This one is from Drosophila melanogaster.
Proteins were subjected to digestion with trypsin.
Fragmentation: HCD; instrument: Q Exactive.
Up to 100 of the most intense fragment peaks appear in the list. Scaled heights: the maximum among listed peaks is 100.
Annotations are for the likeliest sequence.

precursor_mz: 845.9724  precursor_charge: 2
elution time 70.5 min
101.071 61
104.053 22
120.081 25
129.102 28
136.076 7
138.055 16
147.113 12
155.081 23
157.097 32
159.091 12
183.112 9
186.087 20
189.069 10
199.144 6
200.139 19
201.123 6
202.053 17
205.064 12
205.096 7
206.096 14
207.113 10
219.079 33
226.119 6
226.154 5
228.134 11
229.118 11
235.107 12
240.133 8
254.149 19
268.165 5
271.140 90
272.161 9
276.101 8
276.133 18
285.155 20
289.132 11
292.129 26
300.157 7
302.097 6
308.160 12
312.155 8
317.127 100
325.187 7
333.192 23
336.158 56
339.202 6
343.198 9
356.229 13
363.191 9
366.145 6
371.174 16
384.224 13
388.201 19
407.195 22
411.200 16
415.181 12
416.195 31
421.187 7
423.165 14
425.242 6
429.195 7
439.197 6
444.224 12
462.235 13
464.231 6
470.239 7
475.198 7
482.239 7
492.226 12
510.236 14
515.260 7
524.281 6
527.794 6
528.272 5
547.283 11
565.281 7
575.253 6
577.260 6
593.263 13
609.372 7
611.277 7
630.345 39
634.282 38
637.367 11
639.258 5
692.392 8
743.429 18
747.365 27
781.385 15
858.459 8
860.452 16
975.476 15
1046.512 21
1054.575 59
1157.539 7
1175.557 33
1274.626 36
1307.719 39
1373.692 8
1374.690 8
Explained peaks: 147.113 is y1, 363.191 is y3, 630.345 is y6, 743.429 is y7, 858.459 is y8, 1054.575 is y10, 527.794 is y10^2+, 1307.719 is y13, 157.097 is b2, 271.140 is b3, 384.224 is b4, 637.367 is b7, 129.102 is a2, 356.229 is a4, 609.372 is a7, 254.149 is PGV internal, 268.165 is LPG internal, 312.155 is PVD internal, 325.187 is NLP internal, 425.242 is PVDL internal
Possible identities:
- GVNLPGVPVDLPAVSEK: 99%
Chemical formula: C76H127N19O24
Mass error: +0.1 ppm
Share of listed intensity explained: 26%
Cleavages seen: 9 of 16
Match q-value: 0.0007
Observed mass: 1689.930 Da